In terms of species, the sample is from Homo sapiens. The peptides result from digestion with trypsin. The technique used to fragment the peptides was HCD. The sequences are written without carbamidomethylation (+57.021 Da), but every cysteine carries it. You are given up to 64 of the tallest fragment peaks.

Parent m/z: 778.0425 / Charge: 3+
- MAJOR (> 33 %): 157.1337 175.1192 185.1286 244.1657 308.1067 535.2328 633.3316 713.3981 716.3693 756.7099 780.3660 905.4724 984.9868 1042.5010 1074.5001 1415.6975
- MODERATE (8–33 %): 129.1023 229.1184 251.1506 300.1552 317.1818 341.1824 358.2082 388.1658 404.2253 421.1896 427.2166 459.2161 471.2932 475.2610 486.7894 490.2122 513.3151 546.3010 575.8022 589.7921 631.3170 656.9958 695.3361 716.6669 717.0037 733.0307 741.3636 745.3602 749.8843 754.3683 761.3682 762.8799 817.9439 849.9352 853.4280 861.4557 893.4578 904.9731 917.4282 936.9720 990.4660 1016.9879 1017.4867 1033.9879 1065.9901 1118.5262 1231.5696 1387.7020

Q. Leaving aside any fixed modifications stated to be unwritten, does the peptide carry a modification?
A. Yes. Mods: oxidation on M15.

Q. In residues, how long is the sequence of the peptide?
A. A total of 22 residues.

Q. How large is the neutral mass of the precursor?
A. 2331.106 Da, which is the difference m/z − 1.00728 multiplied by 3.

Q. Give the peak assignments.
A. y1+ = 175.12 | y4+ = 404.23 | y5+ = 475.26 | y6+ = 546.30 | y7+ = 633.33 | y8+ = 780.37 | y9+ = 917.43 | y9++ = 459.22 | y14++ = 749.88 | y16++ = 849.94 | y17++ = 893.46 | y18++ = 936.97 | y19++ = 1016.99 | y20++ = 1074.50 | y20+++ = 716.67 | y21+++ = 754.37 | b2+ = 185.13 | b3+ = 300.16 | b9+ = 990.47 | b10+ = 1118.53 | b13+ = 1415.70 | y8-CH4SO+ = 716.37 | y9-CH4SO+ = 853.43 | y9-CH4SO++ = 427.22 | y14-NH3++ = 741.36 | y16-CH4SO++ = 817.94 | y17-CH4SO++ = 861.46 | y18-CH4SO++ = 904.97 | y19-CH4SO++ = 984.99 | y20-CH4SO++ = 1042.50 | y20-NH3++ = 1065.99 | a2+ = 157.13 | a13+ = 1387.70 | precursor-CH4SO+++ = 756.71 | y20+++ 13C = 717.00 | y18-CH4SO++ 13C = 905.47 | y19++ 13C = 1017.49

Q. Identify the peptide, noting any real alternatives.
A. ALDCSSSIRQPSLHM[+15.9949]SAAAASR, probability 0.99